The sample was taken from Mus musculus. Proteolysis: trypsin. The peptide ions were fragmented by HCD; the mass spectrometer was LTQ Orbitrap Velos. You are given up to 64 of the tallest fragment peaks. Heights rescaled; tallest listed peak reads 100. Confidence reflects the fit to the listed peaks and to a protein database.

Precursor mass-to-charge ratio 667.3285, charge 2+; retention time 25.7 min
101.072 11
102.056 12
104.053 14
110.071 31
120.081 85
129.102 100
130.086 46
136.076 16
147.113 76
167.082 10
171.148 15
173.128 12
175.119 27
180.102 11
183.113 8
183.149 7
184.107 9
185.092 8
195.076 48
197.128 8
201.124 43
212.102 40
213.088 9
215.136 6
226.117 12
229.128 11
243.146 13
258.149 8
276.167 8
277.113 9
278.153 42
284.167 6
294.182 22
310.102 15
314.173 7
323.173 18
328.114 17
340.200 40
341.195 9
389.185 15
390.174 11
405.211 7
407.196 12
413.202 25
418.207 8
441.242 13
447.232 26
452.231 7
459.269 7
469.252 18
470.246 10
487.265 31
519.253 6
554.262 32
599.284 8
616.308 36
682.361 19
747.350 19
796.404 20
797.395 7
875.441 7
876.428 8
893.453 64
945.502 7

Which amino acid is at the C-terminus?
K, lysine.

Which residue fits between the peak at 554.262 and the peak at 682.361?
The step is 128.099; lysine (K) has residue mass 128.095 and matches it.

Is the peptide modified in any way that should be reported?
Yes. To be listed: cyclisation to pyroglutamate on the N-terminus.

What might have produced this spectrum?
[-17.0265]-QTDIPNKFEMK
Est. probability: 99%

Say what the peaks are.
147.113 y1+, 278.153 y2+, 407.196 y3+, 554.262 y4+, 682.361 y5+, 796.404 y6+, 893.453 y7+, 447.232 y7++, 213.088 b2+, 328.114 b3+, 129.102 y1-H2O+, 130.086 y1-NH3+, 389.185 y3-H2O+, 390.174 y3-NH3+, 875.441 y7-H2O+, 876.428 y7-NH3+, 195.076 b2-H2O+, 310.102 b3-H2O+, 185.092 a2+, 184.107 int(PN-CO), 212.102 int(PN), 243.146 int(NK), 340.200 int(PNK), 405.211 int(KFE), 487.265 int(PNKF), 519.253 int(NKFE), 616.308 int(PNKFE), 747.350 int(PNKFEM), 101.072 immonium Q, 102.056 immonium E, 104.053 immonium M, 120.081 immonium F

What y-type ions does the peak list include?
y1, y2, y3, y4, y5, y6 and y7.

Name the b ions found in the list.
b2 and b3.